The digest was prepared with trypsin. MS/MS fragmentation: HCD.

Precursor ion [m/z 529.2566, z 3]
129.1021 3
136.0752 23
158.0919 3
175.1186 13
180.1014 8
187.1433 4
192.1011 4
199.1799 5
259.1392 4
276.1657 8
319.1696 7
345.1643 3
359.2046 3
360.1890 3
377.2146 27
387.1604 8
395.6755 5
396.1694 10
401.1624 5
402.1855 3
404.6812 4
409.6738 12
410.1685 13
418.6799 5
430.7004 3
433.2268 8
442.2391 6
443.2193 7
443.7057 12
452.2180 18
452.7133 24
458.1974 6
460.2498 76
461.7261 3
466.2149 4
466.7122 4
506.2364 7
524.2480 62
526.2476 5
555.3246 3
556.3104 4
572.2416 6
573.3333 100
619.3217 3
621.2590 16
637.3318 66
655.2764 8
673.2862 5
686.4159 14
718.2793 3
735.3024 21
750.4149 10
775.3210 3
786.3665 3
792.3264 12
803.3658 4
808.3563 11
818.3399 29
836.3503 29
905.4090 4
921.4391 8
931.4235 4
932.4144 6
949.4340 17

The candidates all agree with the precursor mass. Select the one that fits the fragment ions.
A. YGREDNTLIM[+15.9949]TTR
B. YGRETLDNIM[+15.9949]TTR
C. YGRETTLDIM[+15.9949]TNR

A
Matching b and y ions: 13 for A, 8 for B and 2 for C.

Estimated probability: 99%
Fragment ions: 136.0752 -> Imm-Y | 158.0919 -> y1-NH3+ | 175.1186 -> y1+ | 259.1392 -> y2-NH3+ | 276.1657 -> y2+ | 319.1696 -> y5++ | 359.2046 -> y3-H2O+ | 360.1890 -> y3-NH3+ | 377.2146 -> y3+ | 409.6738 -> b7-H2O++ | 410.1685 -> b7-NH3++ | 418.6799 -> b7++ | 458.1974 -> GRED internal | 460.2498 -> y4-CH4SO+ | 466.2149 -> b8-H2O++ | 466.7122 -> b8-NH3++ | 506.2364 -> b4+ | 524.2480 -> y4+ | 573.3333 -> y5-CH4SO+ | 619.3217 -> y5-H2O+ | 621.2590 -> b5+ | 637.3318 -> y5+ | 686.4159 -> y6-CH4SO+ | 718.2793 -> b6-NH3+ | 735.3024 -> b6+ | 750.4149 -> y6+ | 808.3563 -> a7+ | 818.3399 -> b7-H2O+ | 836.3503 -> b7+ | 921.4391 -> a8+ | 931.4235 -> b8-H2O+ | 932.4144 -> b8-NH3+ | 949.4340 -> b8+